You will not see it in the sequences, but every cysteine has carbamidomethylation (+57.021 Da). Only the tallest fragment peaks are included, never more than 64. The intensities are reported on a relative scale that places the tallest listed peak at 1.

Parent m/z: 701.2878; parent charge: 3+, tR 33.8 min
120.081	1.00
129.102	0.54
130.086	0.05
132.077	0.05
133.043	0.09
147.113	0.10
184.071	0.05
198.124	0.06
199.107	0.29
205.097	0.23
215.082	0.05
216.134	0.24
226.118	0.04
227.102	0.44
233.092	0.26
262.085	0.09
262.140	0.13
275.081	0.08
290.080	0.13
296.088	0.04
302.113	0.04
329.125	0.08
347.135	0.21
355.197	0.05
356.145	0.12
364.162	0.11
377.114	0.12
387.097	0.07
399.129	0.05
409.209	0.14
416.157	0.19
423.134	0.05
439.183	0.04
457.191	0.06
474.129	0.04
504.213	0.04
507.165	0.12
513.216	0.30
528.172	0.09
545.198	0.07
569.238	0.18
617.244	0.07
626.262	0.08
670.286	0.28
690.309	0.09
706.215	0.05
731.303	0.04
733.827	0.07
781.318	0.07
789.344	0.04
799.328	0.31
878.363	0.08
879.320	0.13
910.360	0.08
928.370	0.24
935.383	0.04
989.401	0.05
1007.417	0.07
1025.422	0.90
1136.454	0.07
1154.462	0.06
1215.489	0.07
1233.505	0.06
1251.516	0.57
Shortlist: {"(+27.99)-GFNCESKPEPEETCFDK": 0.85}
PTMs: formylation on the N-terminus
Chemical formula: C88H128N22O34S2
Matched intensity: 87%
Protein: Fibronectin (Fn1, P11276)
Protein positions: 85-101
Order taken from the database: G1-F2
Assignments:
120.081	1.00 immonium F
129.102	0.54 y1-H2O+
130.086	0.05 y1-NH3+
132.077	0.05 ?
133.043	0.09 immonium C(cam)
147.113	0.10 y1+
184.071	0.05 ?
198.124	0.06 internal SK-H2O
199.107	0.29 internal PE-CO
205.097	0.23 a2+
215.082	0.05 b2-H2O+
216.134	0.24 internal SK
226.118	0.04 ?
227.102	0.44 internal PE
233.092	0.26 b2+
262.085	0.09 internal TC
262.140	0.13 y2+
275.081	0.08 internal NC
290.080	0.13 internal CE
296.088	0.04 ?
302.113	0.04 ?
329.125	0.08 b3-H2O+
347.135	0.21 b3+
355.197	0.05 internal KPE
356.145	0.12 internal EPE
364.162	0.11 ?
377.114	0.12 internal CES
387.097	0.07 ?
399.129	0.05 ?
409.209	0.14 y3+
416.157	0.19 ?
423.134	0.05 internal CFD
439.183	0.04 ?
457.191	0.06 internal PEET
474.129	0.04 ?
504.213	0.04 y8-H2O++
507.165	0.12 b4+
513.216	0.30 y8++
528.172	0.09 ?
545.198	0.07 ?
569.238	0.18 y4+
617.244	0.07 ?
626.262	0.08 y10++
670.286	0.28 y5+
690.309	0.09 y11++
706.215	0.05 b6-NH3+
731.303	0.04 ?
733.827	0.07 y12++
781.318	0.07 y6-H2O+
789.344	0.04 y13-H2O++
799.328	0.31 y6+
878.363	0.08 y14++
879.320	0.13 ?
910.360	0.08 y7-H2O+
928.370	0.24 y7+
935.383	0.04 y15++
989.401	0.05 ?
1007.417	0.07 y8-H2O+
1025.422	0.90 y8+
1136.454	0.07 y9-H2O+
1154.462	0.06 y9+
1215.489	0.07 ?
1233.505	0.06 y10-H2O+
1251.516	0.57 y10+

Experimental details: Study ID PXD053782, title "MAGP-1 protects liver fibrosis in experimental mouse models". In terms of species, the sample is from Mus musculus. Protein digestion was performed with trypsin. How were the spectra acquired? On LTQ Orbitrap Elite, using HCD.